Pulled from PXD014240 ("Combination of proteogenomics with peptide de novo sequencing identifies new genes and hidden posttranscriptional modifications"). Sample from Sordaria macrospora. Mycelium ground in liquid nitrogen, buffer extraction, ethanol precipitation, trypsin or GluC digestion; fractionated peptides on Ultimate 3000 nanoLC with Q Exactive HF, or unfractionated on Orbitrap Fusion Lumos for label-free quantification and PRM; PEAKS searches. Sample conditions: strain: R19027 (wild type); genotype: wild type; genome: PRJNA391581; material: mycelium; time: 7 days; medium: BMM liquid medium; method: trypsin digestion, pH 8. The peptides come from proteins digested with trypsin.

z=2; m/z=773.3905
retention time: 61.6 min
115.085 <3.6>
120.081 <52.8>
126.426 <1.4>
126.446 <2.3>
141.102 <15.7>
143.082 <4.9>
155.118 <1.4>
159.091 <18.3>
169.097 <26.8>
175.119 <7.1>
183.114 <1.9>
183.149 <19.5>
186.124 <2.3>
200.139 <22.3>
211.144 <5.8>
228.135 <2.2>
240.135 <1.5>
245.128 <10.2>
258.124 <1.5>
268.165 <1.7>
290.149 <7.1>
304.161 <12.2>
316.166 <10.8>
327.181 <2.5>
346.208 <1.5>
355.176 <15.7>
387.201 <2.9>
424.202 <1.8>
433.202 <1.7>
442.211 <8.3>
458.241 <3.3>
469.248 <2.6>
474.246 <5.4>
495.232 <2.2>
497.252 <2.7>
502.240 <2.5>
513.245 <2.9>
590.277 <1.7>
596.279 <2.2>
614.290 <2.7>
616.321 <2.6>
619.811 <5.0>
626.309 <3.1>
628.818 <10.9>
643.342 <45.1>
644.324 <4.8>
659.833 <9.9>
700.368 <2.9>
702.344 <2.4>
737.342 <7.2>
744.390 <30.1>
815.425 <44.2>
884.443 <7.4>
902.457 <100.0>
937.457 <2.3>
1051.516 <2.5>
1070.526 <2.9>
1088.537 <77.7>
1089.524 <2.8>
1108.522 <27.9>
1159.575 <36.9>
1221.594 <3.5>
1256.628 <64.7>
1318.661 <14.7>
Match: AAFPAWSATPIEER (0.99)
PTMs: none
Formula: C71H104N18O21
Calculated mass: 1544.7623 Da
Precursor mass error: +2.7 ppm
Bond coverage: 11 of 13
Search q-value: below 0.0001
Organism: Sordaria macrospora
Marked peaks:
902.457 y8
1088.537 y9
1256.628 y11
120.081 imm F
643.342 y5
815.425 y7
1159.575 y10
744.390 y6
169.097 int PA
183.149 int PI-CO
159.091 imm W
355.176 int PAW
141.102 int PA-CO
304.161 y2
628.818 y11^2
316.166 int AFP
245.128 int FP
442.211 int PAWS
884.443 y8-H2O
175.119 y1
290.149 b3
211.144 int PI
619.811 y11-H2O^2
143.082 b2
644.324 b6
115.085 a2
458.241 b5
626.309 b6-H2O
387.201 b4
1070.526 y9-H2O
513.245 int PAWSA
614.290 int PAWSAT
616.321 a6
702.344 y12^2
433.202 y3
258.124 int AW